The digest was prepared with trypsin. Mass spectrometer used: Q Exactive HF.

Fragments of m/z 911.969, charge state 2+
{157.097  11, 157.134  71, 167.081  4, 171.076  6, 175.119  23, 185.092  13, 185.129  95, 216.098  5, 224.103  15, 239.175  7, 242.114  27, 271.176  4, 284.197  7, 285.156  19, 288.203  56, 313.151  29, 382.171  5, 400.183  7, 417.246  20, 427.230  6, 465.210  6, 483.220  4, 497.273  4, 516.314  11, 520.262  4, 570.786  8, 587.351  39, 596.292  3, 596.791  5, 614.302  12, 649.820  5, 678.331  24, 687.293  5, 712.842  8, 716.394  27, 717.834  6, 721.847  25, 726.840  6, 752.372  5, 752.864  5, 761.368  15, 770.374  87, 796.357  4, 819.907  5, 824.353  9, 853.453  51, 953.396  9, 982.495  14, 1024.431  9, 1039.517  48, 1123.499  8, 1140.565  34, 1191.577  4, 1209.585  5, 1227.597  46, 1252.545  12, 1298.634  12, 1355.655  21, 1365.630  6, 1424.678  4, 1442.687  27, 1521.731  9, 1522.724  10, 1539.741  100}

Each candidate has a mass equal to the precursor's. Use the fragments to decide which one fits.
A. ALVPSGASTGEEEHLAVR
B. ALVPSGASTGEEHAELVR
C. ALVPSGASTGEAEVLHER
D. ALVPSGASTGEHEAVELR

The answer is D. Looking at matched b and y ions, we get 21 for A, 22 for B, 20 for C and 25 for D.

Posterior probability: 99%
Peak labels:
| m/z | ion |
|---|---|
| 1539.74 | y15 |
| 185.13 | b2 |
| 770.37 | y15^2 |
| 157.13 | a2 |
| 288.20 | y2 |
| 853.45 | y7 |
| 1039.52 | y9 |
| 1227.60 | y11 |
| 587.35 | y5 |
| 1140.57 | y10 |
| 313.15 | PSGA internal |
| 242.11 | PSG internal |
| 716.39 | y6 |
| 1442.69 | y14 |
| 721.85 | y14^2 |
| 678.33 | y13^2 |
| 175.12 | y1 |
| 1355.66 | y13 |
| 417.25 | y3 |
| 224.10 | PSG-18 internal |
| 761.37 | y15-18^2 |
| 982.50 | y8 |
| 185.09 | PS internal |
| 1298.63 | y12 |
| 614.30 | y11^2 |
| 157.10 | PS-28 internal |
| 516.31 | y4 |
| 1522.72 | y15-17 |
| 1521.73 | y15-18 |
| 712.84 | y14-18^2 |
| 570.79 | y10^2 |
| 284.20 | b3 |
| 400.18 | PSGAS internal |
| 819.91 | y16^2 |
| 649.82 | y12^2 |
| 1209.59 | y11-18 |
| 216.10 | SGA internal |
| 520.26 | y9^2 |
| 167.08 | PS-18 internal |
| 271.18 | y2-17 |
| 1424.68 | y14-18 |